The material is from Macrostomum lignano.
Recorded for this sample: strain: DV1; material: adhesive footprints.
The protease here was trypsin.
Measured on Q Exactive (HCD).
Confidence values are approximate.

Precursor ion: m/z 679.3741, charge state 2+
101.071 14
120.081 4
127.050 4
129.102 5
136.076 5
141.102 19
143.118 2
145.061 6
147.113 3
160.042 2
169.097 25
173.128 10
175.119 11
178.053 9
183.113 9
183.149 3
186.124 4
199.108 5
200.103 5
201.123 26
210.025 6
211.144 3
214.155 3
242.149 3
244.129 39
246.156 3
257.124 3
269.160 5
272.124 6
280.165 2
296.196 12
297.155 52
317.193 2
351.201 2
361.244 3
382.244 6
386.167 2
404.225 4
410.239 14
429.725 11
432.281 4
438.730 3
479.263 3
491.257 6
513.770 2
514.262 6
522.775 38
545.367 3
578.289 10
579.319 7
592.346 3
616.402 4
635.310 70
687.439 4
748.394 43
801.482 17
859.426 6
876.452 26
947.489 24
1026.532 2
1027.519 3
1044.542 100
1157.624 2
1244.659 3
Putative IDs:
1. ISIPAQLGSSSAAR: 0.99
Mods: none | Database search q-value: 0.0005 | Neutral mass: 1356.734 Da
Fragment annotation: Imm-Q at 101.071; internal-GS-18 at 127.050; internal-PA-28 at 141.102; internal-GS at 145.061; internal-PA at 169.097; a2 at 173.128; y1 at 175.119; b2-18 at 183.113; internal-IP-28 at 183.149; internal-AQ at 200.103; b2 at 201.123; internal-IP at 211.144; internal-QL-28 at 214.155; internal-QL at 242.149; y2 at 246.156; b3-18 at 296.196; internal-PAQ at 297.155; y3 at 317.193; y4 at 404.225; internal-IPAQ at 410.239; y9-18^2 at 429.725; y9^2 at 438.730; y5 at 491.257; y11-18^2 at 513.770; y11-17^2 at 514.262; y11^2 at 522.775; y6 at 578.289; y12^2 at 579.319; b6-18 at 592.346; y7 at 635.310; y8 at 748.394; y9-17 at 859.426; y9 at 876.452; y10 at 947.489; y11-18 at 1026.532; y11-17 at 1027.519; y11 at 1044.542; y12 at 1157.624; y13 at 1244.659